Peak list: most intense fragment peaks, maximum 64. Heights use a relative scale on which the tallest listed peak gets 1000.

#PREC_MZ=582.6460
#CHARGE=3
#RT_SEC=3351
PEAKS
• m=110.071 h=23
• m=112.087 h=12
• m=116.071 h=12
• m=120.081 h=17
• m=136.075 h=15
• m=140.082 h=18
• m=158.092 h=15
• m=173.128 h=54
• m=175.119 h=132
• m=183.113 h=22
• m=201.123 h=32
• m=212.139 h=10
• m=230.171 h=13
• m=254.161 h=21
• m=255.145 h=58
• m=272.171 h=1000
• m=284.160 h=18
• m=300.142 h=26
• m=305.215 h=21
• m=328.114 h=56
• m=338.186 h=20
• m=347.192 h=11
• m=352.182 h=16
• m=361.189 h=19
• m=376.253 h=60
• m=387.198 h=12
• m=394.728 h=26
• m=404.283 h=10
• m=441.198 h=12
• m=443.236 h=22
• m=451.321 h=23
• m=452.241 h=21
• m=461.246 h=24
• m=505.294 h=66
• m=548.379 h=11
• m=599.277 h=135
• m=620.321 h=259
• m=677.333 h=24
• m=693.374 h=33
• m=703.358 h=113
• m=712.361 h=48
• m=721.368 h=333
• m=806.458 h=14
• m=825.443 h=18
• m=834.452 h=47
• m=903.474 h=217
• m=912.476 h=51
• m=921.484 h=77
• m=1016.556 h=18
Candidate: [TMTpro]-AEDTISILPDDPR
Reliability: 99%
Other contenders: nothing close
Mods: a TMTpro tag on the N-terminus
Precursor mass error: -0.4 ppm
Matched intensity: 90%
Cleavages seen: 11 of 12
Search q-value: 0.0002
From protein: Protein Churchill (CHURC1, Q8WUH1)
Position in protein: 94-106
Taxon: Homo sapiens
Measured neutral mass: 1744.916 Da
Annotation:
- 175.119: y1
- 272.171: y2
- 387.198: y3
- 599.277: y5
- 300.142: y5^2
- 712.361: y6
- 825.443: y7
- 912.476: y8
- 376.253: b1
- 505.294: b2
- 620.321: b3
- 721.368: b4
- 834.452: b5
- 921.484: b6
- 158.092: y1-NH3
- 254.161: y2-H2O
- 255.145: y2-NH3
- 677.333: y12-NH3^2
- 703.358: b4-H2O
- 903.474: b6-H2O
- 1016.556: b7-H2O
- 693.374: a4
- 806.458: a5
- 173.128: internal IS-CO
- 183.113: internal IS-H2O
- 201.123: internal IS
- 328.114: internal PDD
- 441.198: internal LPDD
- 112.087: imm. R-NH3
- 305.215: intact tag

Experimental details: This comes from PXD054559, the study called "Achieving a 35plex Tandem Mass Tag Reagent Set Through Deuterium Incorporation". Sample species: Homo sapiens. The sample: material: cells. Enzyme: trypsin. Fragmentation | HCD.